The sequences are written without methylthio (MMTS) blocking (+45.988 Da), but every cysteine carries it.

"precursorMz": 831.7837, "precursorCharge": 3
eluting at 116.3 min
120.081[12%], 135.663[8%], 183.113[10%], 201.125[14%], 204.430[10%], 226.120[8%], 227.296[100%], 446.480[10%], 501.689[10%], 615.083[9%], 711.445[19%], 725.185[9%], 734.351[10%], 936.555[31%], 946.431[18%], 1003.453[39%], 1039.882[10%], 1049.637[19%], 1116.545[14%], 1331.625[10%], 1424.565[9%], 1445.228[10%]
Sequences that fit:
#1 KLQDILPQIISQLGPDNMDNLK 90%
Modified residues: none; Theoretical neutral mass: 2492.3309 Da; Precursor mass error: -0.6 ppm; Matched intensity: 50%; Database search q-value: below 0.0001; Neutral mass: 2492.329 Da; Stretches of unproven order: K1-L6, P7-Q8, S11-Q12, P15-D16, N17-K22
Annotation:
1003.45: y(9)
936.56: b(8)
1049.64: b(9)
711.45: b(6)
946.43: y(8)
201.13: internal IS
1116.55: y(10)
183.11: internal IS-H2O
734.35: y(6)
1331.63: y(12)
226.12: internal PQ

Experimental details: Sampled organism(s): Arabidopsis thaliana. Recorded for this sample: strain: Col-0; material: seedlings, 7-day-old; extract: streptavidin pull-down of biotinylated proteins, on-bead trypsin digest. The digesting enzyme was trypsin. MS instrument: Orbitrap Exploris 480 | fragmentation: HCD.